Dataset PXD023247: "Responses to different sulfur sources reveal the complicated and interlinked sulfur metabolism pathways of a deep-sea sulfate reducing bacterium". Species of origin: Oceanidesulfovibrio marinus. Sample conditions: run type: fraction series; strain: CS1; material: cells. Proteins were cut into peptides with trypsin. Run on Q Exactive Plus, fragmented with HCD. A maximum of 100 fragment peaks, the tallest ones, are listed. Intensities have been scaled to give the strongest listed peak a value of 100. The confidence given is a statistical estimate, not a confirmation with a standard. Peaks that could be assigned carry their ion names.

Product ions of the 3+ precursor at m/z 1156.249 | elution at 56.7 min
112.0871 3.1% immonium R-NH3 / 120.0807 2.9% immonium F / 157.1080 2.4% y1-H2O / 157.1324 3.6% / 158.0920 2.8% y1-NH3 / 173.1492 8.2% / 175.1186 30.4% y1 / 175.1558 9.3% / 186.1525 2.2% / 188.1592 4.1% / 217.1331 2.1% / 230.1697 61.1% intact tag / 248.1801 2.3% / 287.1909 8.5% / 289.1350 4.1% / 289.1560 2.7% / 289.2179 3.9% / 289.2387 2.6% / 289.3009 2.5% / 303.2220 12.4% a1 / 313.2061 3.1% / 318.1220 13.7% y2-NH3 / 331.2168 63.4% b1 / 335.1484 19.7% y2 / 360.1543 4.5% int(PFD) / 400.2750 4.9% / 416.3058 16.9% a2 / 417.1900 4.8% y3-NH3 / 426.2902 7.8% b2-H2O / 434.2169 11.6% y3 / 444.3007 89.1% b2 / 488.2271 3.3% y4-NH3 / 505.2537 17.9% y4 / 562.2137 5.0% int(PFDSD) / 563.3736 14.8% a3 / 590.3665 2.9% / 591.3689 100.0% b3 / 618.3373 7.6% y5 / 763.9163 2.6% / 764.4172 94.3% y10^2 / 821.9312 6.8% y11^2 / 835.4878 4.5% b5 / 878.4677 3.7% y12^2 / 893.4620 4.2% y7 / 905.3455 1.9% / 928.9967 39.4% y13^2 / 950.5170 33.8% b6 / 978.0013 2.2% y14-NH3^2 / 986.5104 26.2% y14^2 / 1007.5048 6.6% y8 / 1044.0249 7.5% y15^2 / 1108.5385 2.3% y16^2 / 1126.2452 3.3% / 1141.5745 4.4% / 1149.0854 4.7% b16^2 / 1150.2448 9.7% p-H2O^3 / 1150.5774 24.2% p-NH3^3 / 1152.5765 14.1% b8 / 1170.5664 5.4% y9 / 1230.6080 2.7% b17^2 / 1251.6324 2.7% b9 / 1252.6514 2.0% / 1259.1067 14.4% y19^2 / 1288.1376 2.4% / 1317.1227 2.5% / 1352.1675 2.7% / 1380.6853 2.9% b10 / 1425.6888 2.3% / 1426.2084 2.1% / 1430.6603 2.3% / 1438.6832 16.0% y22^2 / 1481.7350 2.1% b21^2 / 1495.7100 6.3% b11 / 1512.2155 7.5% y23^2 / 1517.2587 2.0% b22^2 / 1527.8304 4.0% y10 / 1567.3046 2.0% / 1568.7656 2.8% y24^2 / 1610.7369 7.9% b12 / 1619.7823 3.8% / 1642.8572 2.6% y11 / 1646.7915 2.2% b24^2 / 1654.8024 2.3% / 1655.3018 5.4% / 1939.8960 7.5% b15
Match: (+229.16)-TIFPFDSDVEDDTIDK(+229.16)YNQFLAVC(+57.02)R (confidence 0.99)
Elemental formula: C150[13C]8H238N34[15N]2O49S | Source protein: Bacterioferritin (DQK91_16975, A0A6P1ZEG7) | Position in protein: 88-112 | Taxon: Oceanidesulfovibrio marinus | Observed mass: 3465.725 Da | Residues the ladder does not order: P4-F5, S7-D8, Q19-F20